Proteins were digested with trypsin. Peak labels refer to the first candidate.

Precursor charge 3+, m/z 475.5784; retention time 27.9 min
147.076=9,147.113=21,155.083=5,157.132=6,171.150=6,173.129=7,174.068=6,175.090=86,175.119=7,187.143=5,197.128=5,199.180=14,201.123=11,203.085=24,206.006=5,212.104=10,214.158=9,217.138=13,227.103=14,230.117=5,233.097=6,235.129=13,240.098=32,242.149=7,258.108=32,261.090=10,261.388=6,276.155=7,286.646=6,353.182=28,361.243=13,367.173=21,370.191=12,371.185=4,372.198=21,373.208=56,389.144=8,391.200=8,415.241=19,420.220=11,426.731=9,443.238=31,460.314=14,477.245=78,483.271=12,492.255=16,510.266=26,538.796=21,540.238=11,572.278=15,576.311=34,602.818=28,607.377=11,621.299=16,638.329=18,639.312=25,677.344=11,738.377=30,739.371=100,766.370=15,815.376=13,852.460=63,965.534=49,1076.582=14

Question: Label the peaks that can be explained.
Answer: 147.11 -> y1+ | 175.09 -> a2+ | 203.09 -> b2+ | 227.10 -> internal PE | 233.10 -> internal ME-CO | 240.10 -> internal EQ-H2O | 242.15 -> internal QL | 258.11 -> internal EQ | 261.09 -> internal ME | 276.16 -> y2+ | 367.17 -> internal TQH | 370.19 -> y6++ | 373.21 -> y3+ | 426.73 -> y7++ | 483.27 -> y8++ | 492.26 -> y4-H2O+ | 510.27 -> y4+ | 538.80 -> y9-NH3++ | 602.82 -> y10-H2O++ | 621.30 -> y5-NH3+ | 638.33 -> y5+ | 677.34 -> y11++ | 739.37 -> y6+ | 852.46 -> y7+ | 965.53 -> y8+ | 1076.58 -> y9-NH3+

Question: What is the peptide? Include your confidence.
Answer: AMEQLLTQHPEK
Estimated probability: 0.99
Also possible: n/a